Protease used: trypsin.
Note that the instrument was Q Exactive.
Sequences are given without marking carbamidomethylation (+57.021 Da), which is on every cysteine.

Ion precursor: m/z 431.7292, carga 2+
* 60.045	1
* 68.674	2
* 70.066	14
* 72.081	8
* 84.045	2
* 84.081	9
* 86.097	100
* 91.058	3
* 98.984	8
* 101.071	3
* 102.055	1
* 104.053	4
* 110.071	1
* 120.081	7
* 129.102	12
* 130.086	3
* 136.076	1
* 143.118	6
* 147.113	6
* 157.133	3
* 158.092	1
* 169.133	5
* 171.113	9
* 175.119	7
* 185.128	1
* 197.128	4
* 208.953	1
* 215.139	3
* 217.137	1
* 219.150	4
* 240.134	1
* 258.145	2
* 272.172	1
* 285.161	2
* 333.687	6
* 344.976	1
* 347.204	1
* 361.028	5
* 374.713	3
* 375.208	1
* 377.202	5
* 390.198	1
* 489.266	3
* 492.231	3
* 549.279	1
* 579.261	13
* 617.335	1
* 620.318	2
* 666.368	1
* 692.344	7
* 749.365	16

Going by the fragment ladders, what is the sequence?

The precursor m/z of 431.7292 at charge 2+ translates to a neutral mass of 861.444 Da.

From the C-terminus, the y series, with water plus one proton (19.018) as its origin:
y1 147.113: +128.095 = K
y3 377.202: +230.089 = a gap (could be E + T, or M + V, in either order)
y4 492.231: +115.029 = D
y5 579.261: +87.030 = S
y6 692.344: +113.083 = L/I
y7 749.365: +57.021 = G
Remainder from the last y ion to MH+: 113.09 = L/I

That gives LGLSD<gap 230.089>K; these steps do not settle the rest. Each L may be isoleucine.

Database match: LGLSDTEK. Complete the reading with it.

230.089 = TE (calculated 230.090)
Whole peptide: calculated 861.444 Da, measured 861.444.

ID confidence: near certain, 99%
Fragment annotation: 86.097 imm(L/I) | 749.365 y7+ | 579.261 y5+ | 129.102 y1-H2O+ | 171.113 b2+ | 84.081 imm(K-NH3) | 692.344 y6+ | 143.118 a2+ | 147.113 y1+ | 377.202 y3+ | 130.086 y1-NH3+ | 492.231 y4+ | 84.045 imm(E-H2O) | 258.145 y2-H2O+ | 60.045 imm(S) | 102.055 imm(E)